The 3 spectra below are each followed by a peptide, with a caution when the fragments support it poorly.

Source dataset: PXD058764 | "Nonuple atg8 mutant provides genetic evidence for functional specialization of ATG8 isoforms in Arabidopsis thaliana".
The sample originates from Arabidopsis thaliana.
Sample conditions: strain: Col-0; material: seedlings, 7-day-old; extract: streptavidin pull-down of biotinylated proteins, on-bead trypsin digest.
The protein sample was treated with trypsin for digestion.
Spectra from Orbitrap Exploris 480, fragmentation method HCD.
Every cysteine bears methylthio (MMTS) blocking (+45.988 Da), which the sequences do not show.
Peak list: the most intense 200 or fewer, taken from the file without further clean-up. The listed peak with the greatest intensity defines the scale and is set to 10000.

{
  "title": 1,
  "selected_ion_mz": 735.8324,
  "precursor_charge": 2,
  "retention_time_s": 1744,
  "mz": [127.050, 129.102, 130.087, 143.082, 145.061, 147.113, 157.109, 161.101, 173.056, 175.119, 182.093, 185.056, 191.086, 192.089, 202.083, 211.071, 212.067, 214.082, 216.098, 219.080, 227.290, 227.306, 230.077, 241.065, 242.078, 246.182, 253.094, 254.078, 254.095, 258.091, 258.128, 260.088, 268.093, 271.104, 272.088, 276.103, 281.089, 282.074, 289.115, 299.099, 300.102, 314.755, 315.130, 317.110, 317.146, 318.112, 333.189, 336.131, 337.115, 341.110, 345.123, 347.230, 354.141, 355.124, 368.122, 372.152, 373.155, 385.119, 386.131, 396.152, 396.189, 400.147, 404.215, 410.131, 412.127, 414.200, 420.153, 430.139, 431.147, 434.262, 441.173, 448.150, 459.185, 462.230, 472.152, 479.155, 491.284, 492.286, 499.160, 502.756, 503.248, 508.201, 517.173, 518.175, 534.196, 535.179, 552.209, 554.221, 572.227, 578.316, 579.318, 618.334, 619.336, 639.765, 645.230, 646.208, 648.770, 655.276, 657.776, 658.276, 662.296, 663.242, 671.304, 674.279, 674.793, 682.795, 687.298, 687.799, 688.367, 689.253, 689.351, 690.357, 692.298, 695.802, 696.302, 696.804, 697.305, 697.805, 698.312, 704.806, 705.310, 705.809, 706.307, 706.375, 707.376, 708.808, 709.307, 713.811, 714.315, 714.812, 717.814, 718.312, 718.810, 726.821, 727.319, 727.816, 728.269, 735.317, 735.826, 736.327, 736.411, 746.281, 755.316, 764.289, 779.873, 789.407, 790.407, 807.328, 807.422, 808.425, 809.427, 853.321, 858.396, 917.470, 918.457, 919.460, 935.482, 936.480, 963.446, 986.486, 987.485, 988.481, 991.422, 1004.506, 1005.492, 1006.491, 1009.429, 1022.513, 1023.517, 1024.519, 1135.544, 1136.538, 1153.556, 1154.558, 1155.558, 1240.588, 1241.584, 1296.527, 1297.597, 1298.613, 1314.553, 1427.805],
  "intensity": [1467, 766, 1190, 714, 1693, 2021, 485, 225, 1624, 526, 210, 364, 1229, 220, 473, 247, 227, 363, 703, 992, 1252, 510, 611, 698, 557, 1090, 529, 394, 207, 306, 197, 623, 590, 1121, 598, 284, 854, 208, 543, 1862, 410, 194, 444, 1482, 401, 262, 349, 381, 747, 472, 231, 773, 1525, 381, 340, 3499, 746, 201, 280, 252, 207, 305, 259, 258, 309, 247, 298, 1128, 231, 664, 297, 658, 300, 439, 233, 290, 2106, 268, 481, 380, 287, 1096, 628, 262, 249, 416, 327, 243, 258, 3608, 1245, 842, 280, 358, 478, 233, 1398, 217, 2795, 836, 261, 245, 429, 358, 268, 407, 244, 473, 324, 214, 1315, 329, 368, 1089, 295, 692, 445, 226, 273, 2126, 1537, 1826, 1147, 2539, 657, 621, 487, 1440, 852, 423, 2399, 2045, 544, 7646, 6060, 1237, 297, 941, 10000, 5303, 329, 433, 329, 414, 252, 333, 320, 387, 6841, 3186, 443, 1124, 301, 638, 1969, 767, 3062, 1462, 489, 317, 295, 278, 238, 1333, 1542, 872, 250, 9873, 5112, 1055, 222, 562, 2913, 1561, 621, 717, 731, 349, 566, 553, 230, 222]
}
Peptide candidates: unidentified

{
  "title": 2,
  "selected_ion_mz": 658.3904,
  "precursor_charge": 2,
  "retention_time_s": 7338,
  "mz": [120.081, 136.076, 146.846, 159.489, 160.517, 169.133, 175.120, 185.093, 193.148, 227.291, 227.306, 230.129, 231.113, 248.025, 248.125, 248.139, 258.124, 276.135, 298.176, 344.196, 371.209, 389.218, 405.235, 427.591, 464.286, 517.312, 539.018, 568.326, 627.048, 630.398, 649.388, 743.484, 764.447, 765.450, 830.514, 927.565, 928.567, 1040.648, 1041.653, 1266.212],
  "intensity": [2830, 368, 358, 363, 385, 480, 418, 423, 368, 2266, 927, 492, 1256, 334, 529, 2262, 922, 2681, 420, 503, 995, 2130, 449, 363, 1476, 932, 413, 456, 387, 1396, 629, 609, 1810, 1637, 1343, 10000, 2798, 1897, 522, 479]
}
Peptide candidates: unidentified

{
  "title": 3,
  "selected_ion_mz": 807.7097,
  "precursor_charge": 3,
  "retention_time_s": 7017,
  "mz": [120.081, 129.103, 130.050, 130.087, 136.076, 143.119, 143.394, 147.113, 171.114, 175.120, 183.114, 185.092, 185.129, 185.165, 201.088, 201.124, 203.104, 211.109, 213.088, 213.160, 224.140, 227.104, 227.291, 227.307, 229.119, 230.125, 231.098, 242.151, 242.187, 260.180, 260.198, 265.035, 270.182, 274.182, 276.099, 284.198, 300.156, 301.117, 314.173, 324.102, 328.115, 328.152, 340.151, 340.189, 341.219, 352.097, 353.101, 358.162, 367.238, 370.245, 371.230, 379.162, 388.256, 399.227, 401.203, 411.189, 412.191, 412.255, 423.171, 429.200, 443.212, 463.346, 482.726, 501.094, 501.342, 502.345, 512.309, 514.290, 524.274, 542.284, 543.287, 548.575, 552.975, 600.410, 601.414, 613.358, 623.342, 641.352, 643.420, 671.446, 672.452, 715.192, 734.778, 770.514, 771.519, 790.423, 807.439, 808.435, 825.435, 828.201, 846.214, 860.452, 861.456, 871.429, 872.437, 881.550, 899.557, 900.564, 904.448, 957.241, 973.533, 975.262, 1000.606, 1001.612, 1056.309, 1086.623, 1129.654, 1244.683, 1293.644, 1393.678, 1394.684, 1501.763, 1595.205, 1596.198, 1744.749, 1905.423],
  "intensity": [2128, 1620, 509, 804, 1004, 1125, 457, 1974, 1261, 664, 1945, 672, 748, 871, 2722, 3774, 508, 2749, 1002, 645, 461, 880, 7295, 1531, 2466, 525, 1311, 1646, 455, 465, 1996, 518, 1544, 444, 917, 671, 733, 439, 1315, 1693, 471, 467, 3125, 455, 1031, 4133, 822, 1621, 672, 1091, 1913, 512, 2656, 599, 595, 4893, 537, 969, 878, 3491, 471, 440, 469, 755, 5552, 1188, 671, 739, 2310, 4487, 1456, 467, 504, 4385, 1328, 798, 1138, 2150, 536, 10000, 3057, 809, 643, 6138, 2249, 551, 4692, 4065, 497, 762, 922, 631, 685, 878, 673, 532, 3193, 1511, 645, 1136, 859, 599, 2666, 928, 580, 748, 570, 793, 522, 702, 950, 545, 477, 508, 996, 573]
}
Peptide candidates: unknown